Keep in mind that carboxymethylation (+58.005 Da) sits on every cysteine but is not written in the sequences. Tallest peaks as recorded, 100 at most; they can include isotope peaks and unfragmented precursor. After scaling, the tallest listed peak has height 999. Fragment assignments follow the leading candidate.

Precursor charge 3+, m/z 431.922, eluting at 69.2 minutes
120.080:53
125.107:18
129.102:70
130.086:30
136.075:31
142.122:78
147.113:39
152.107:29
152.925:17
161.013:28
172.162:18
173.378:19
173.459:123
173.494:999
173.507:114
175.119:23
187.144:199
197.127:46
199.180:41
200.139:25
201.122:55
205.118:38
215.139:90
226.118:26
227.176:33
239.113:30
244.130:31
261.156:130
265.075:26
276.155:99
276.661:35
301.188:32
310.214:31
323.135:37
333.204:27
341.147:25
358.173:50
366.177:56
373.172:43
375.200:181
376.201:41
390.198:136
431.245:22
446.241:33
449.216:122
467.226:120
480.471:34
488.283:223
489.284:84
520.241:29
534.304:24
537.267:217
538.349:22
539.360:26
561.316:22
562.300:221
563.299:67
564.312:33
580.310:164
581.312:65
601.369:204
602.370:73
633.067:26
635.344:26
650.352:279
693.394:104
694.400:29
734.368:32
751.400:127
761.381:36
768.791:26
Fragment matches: 147.113 = y1+ +K | 261.156 = y2+ +N | 375.200 = y3+ +N | 488.283 = y4+ +I | 601.369 = y5+ +L | 301.188 = y5++ | 366.177 = b3+ +N[Deamidated]LH | 467.226 = b4+ +T | 580.310 = b5+ +L | 693.394 = b6+ +I | 129.102 = y1-H2O+ | 130.086 = y1-NH3+ | 244.130 = y2-NH3+ | 358.173 = y3-NH3+ | 449.216 = b4-H2O+ | 562.300 = b5-H2O+ | 201.122 = a2+ | 376.201 = y3+ isotope | 489.284 = y4+ isotope | 563.299 = b5-H2O+ isotope | 581.312 = b5+ isotope | 602.370 = y5+ isotope | 694.400 = b6+ isotope
Proposed peptide: N[Deamidated]LHTLILINNK
Reliability: near certain
Modified residues: deamidation on N1
Elemental formula: C58H100N16O17
Monoisotopic mass: 1292.7452 Da
Explained intensity: 38%

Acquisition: organism=Sus scrofa. The sample: material: small intestinal submucosa; treatment: decellularized (commercial). Enzyme used for proteolysis: trypsin. Source instrument: Orbitrap Fusion.